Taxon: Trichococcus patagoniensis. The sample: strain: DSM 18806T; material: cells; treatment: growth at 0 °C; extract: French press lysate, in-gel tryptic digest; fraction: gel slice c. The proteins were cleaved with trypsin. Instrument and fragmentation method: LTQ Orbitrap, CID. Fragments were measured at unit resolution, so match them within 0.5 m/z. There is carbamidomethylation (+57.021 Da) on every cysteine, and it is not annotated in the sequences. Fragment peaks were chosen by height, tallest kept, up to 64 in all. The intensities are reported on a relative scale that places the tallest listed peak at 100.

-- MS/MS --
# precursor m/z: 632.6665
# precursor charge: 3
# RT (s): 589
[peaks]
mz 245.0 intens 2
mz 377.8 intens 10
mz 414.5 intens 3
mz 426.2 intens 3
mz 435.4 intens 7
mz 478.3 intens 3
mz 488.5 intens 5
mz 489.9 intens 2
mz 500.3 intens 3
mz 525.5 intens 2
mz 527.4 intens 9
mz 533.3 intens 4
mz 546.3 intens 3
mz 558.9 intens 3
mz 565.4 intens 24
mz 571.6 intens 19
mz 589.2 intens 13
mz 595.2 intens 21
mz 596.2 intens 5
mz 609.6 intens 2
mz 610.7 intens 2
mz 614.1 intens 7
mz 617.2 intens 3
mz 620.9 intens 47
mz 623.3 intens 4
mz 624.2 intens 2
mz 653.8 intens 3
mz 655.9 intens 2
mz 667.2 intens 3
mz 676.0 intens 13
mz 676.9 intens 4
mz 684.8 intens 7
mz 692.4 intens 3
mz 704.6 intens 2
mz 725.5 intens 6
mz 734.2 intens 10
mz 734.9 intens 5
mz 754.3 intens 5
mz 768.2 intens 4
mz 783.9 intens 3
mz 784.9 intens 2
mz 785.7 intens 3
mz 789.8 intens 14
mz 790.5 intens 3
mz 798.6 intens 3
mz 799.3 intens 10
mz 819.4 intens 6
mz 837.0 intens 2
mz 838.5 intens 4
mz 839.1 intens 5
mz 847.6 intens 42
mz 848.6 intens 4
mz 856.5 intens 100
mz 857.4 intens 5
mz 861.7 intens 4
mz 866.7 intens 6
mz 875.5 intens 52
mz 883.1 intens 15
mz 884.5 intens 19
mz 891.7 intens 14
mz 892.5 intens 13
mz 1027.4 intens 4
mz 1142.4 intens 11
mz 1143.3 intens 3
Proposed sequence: LADEVQNKEDHQKTLK, near certain, 99%
Molecular formula: C80H134N24O29; Theoretical neutral mass: 1894.9749 Da; Bond coverage: 9 of 15; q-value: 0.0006; Source protein: Aspartokinase (C8U37_105124, A0A2T5IN30); Residues: 55-70; Precursor neutral mass: 1894.978 Da; Order not fixed by the main ion series: V5-Q6, N7-E9, H11-Q12, K13-L15
Peak labels: 377.8: y6++, 620.9: y10++, 734.2: y12++, 799.3: y13++, 856.5: y14++, 891.7: y15++, 595.2: y15+++, 1027.4: b9, 1142.4: b10, 704.6: b12++, 875.5: b15++, 676.0: y11-H2O++, 789.8: y13-H2O++, 847.6: y14-H2O++, 883.1: y15-H2O++, 589.2: y15-H2O+++, 571.6: y14+++ or b10++, 1143.3: b10 13C